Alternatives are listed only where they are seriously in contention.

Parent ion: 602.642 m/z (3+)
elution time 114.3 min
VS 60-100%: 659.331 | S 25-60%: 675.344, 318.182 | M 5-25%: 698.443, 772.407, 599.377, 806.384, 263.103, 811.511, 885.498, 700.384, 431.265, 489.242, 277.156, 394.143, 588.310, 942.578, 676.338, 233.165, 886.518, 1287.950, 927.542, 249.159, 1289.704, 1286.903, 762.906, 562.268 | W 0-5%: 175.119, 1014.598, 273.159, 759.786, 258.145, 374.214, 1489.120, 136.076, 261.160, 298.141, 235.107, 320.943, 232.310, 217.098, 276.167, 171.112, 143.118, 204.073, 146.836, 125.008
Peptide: SSTVGEIVNLMSVDAQR [fairly confident]
Modified residues: none
Elemental formula: C74H128N22O28S
Calculated monoisotopic mass: 1804.8989 Da
Cleavages seen: 6 of 16
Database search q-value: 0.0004
Protein match: Multidrug resistance-associated protein 1 (Abcc1, O35379)
Residues: 418-434
Taxon: Mus musculus
Precursor neutral mass: 1804.904 Da
Order not shown by the fragments: S1-L10, A15-Q16
Marked peaks: 175.119 [y1+]; 374.214 [y3+]; 489.242 [y4+]; 588.310 [y5+]; 675.344 [y6+]; 806.384 [y7+]
Another precursor seems to contribute: GLFLLPC(+57.02)LNR [z=2] - 171.112 [b2+]; 318.182 [b3+]; 431.265 [b4+]; 659.331 [y5+]; 885.498 [y7+]

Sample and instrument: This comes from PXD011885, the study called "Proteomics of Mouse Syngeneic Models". This one is from Mus musculus. Ten commonly used mouse syngeneic tumor models were characterised by proteomics, alongside genomics and transcriptomics, to compare them with human tumors for immuno-oncology model selection. Cells grown in vitro and tumors grown in immunocompetent strain-matched mice were split into membrane-enriched and soluble fractions. These runs are membrane fractions, one per model. The sample: strain: MC38; tumor type: colorectal cancer; extract: membrane-enriched fraction. The digest was prepared with trypsin. Fragmentation by HCD; spectra measured on Q Exactive.